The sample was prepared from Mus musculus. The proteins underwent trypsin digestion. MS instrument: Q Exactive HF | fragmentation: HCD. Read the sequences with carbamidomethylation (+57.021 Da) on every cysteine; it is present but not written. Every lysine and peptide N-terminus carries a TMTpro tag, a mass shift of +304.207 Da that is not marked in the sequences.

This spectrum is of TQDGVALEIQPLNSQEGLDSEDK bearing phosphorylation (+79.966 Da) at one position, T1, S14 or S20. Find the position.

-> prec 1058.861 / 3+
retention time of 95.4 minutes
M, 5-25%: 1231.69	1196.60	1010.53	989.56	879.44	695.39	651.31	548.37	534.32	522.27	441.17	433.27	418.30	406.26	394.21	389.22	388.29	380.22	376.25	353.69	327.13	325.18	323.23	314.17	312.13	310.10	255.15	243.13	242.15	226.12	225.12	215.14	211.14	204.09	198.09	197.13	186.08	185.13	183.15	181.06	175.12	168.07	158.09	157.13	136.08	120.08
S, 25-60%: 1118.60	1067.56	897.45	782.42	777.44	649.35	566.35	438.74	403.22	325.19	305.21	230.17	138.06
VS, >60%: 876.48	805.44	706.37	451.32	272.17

y4 at 782.42, y5 at 897.45 and y7 at 1067.56 can be matched with the modification on S14, but not with it on S20. The observation of b4 at 706.37, b5 at 805.44 and b6 at 876.48 is consistent with S14 and inconsistent with T1. Site assignment: S14 (TQDGVALEIQPLNS(ph)QEGLDSEDK).

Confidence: confident, 99%
Identified fragments: 451.32: y1, 876.48: b6, 706.37: b4, 805.44: b5, 782.42: y4, 566.35: y2, 649.35: b3, 1118.60: b8, 305.21: whole tag, 897.45: y5, 1067.56: y7, 777.44: a5, 325.19: PLN internal, 989.56: b7, 183.15: PL-CO internal, 406.26: b1, 157.13: AL-CO internal, 211.14: PL internal, 243.13: LE internal, 695.39: y3, 185.13: AL internal, 534.32: b2, 1231.69: b9, 314.17: ALE internal, 215.14: LE-CO internal, 226.12: QP internal, 242.15: IQ internal, 1196.60: y8, 879.44: y5-H2O, 1010.53: y6, 225.12: LE-H2O internal